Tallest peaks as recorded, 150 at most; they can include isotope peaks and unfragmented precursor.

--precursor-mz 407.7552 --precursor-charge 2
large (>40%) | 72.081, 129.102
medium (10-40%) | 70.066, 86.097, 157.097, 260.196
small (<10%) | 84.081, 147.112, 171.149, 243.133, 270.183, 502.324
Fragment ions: [(129.102, "a(2)"), (72.081, "imm V"), (86.097, "imm L/I"), (157.097, "b(2)"), (260.196, "y(2)"), (243.133, "int(LE)"), (270.183, "int(GVL)"), (84.081, "imm K-NH3"), (147.112, "y(1)"), (502.324, "y(4)")]
Interpretation: GVGVLEIK (confidence 99%)
Molecular formula: C37H67N9O11; Theoretical neutral mass: 813.4960 Da; Mass error: -0.2 ppm; Matched intensity: 94%; Backbone bonds with an ion: 4 of 7; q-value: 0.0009; Residues whose order the peaks leave open: G1-V2, G3-V4, L5-E6

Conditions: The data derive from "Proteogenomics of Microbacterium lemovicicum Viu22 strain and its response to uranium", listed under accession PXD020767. Organism(s): Microbacterium sp. LEw-1055. The sample: strain: Viu22. Digested with trypsin. Data acquired on Q Exactive HF.